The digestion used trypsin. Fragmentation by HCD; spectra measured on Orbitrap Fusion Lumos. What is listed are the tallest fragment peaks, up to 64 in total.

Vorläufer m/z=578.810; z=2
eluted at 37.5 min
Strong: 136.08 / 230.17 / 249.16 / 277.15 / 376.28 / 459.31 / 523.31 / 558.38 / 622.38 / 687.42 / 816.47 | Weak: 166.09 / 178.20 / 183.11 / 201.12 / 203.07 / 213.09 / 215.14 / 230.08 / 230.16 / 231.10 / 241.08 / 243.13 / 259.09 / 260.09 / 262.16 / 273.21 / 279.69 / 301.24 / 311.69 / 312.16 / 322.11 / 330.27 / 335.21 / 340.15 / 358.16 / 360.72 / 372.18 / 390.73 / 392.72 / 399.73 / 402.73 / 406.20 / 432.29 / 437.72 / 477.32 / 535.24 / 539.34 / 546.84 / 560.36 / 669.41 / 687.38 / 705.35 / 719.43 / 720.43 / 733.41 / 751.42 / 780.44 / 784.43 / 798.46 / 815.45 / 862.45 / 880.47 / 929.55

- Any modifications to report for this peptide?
  Yes, the peptide carries oxidation on M6 and a TMT 6/10/11-plex tag on K7.

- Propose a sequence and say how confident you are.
  YLEEVM[+15.9949]K[+229.1629] (very high)

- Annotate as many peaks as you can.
  * 136.08 = immonium Y
* 249.16 = a2
* 459.31 = y2-CH4SO
* 376.28 = y1
* 816.47 = y5-CH4SO
* 523.31 = y2
* 687.42 = y4-CH4SO
* 558.38 = y3-CH4SO
* 230.17 = whole tag
* 277.15 = b2
* 622.38 = y3
* 751.42 = y4
* 259.09 = internal EE
* 880.47 = y5
* 243.13 = internal LE
* 406.20 = b3
* 241.08 = internal EE-H2O
* 215.14 = internal LE-CO
* 231.10 = internal EE-CO
* 372.18 = internal LEE
* 340.15 = internal EEV-H2O
* 862.45 = y5-H2O
* 929.55 = y6-CH4SO
* 733.41 = y4-H2O
* 358.16 = internal EEV
* 535.24 = b4

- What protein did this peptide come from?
  Phosphoacetylglucosamine mutase (Pgm3, Q9CYR6), residues 337 to 343.